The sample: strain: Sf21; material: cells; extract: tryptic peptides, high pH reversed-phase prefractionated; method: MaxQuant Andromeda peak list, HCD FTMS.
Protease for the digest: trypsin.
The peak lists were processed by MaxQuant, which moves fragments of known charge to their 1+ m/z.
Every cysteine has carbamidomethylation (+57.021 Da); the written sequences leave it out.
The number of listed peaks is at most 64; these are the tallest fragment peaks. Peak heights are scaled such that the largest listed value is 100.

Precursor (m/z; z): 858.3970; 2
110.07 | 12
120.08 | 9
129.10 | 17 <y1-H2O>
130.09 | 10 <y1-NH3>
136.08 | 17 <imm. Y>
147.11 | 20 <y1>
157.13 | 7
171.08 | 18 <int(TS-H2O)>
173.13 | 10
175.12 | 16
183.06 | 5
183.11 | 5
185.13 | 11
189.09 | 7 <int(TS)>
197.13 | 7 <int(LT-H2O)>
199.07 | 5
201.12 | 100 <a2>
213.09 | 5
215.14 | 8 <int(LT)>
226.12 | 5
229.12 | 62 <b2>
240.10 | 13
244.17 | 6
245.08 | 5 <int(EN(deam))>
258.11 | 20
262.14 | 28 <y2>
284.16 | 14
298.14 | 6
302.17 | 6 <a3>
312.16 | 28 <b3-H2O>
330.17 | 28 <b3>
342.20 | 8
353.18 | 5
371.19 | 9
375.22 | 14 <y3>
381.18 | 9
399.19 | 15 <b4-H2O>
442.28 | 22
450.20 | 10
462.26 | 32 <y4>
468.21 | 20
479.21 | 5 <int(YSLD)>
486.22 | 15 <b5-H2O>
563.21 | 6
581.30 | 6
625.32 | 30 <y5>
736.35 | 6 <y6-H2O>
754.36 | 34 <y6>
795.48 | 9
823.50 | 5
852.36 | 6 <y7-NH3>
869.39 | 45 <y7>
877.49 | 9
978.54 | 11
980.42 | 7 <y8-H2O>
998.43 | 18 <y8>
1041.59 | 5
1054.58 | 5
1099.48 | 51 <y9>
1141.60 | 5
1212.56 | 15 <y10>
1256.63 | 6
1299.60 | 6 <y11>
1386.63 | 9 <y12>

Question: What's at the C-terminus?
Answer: That is lysine (K).

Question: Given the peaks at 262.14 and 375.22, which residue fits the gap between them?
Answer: The interval measures 113.08 and matches leucine or isoleucine (L/I), residue mass 113.08.

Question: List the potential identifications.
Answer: {"DLTSSITEN(deam)EYSLDK": "very strong"}

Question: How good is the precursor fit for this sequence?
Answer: m/z (calc) = 858.3965; error = +0.5 ppm.